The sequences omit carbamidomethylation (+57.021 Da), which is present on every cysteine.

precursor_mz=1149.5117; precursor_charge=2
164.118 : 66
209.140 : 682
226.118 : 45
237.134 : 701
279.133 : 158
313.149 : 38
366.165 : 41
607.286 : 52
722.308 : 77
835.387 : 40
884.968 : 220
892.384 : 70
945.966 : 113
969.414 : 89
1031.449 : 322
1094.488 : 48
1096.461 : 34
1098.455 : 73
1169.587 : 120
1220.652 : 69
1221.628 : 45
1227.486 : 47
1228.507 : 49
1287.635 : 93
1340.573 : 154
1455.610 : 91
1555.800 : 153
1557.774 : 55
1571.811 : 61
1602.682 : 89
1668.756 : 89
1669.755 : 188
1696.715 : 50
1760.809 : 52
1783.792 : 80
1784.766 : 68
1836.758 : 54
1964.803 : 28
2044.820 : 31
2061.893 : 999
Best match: HVPGASFFDIEECRDTASPY, 99%
Modified residues: only the fixed ones
Formula: C101H144N26O34S
Monoisotopic mass: 2297.0059 Da
Cleavages seen: 11 of 19
From protein: Thiosulfate sulfurtransferase (TST, Q16762)
Protein positions: 52-71
Taxon: Homo sapiens
Order not shown by the fragments: H1-V2, G4-A5, S6-F7, C13-A17, P19-Y20
Peak annotations:
209.140 → a2
226.118 → internal PGA
237.134 → b2
279.133 → y2
313.149 → internal PGAS
366.165 → y3
607.286 → internal PGASFF
969.414 → y8
1031.449 → y18^2
1098.455 → y9
1227.486 → y10
1340.573 → y11
1455.610 → y12
1602.682 → y13
1836.758 → y15
1964.803 → y17
2044.820 → y18-NH3
2061.893 → y18

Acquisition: Organism of origin: Homo sapiens. The sample: run type: fraction series; strain: Hep3B; material: cells; health: hepatocellular carcinoma; method: Q Exactive, data-dependent LC-MS/MS; fraction: fraction 4. The fragmentation method was HCD.